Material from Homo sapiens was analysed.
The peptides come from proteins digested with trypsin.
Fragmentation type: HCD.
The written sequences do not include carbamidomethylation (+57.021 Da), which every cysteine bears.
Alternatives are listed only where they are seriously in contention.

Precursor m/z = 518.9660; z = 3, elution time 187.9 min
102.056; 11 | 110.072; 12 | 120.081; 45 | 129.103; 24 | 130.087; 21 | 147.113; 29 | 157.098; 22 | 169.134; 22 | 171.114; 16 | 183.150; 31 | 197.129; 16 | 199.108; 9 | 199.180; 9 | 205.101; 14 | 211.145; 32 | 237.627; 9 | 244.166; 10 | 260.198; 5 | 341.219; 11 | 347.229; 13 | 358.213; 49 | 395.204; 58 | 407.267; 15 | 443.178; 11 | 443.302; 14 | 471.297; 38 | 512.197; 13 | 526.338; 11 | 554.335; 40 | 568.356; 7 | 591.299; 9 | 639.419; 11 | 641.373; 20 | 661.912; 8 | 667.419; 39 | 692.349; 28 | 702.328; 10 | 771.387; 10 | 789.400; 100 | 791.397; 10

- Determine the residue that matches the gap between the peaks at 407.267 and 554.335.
  Observed difference: 147.068. Matching residue: phenylalanine (F). Residue mass: 147.068.

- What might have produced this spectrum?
  PVPIFLVPTEN[+0.9840]SIK
Estimated probability: 0.99

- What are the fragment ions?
  147.11 is y1 | 260.20 is y2 | 347.23 is y3 | 591.30 is y5 | 692.35 is y6 | 789.40 is y7 | 395.20 is y7++ | 197.13 is b2 | 407.27 is b4 | 554.34 is b5 | 667.42 is b6 | 129.10 is y1-H2O | 130.09 is y1-NH3 | 771.39 is y7-H2O | 169.13 is a2 | 526.34 is a5 | 171.11 is int(PT-CO) | 183.15 is int(PI-CO) | 199.11 is int(PT) | 211.15 is int(PI) | 358.21 is int(PIF) | 443.18 is int(PTEN[+0.9840]) | 471.30 is int(PIFL) | 102.06 is immonium E | 120.08 is immonium F

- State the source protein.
  E3 ubiquitin-protein ligase DTX3L (DTX3L, Q8TDB6), residues 81 to 94.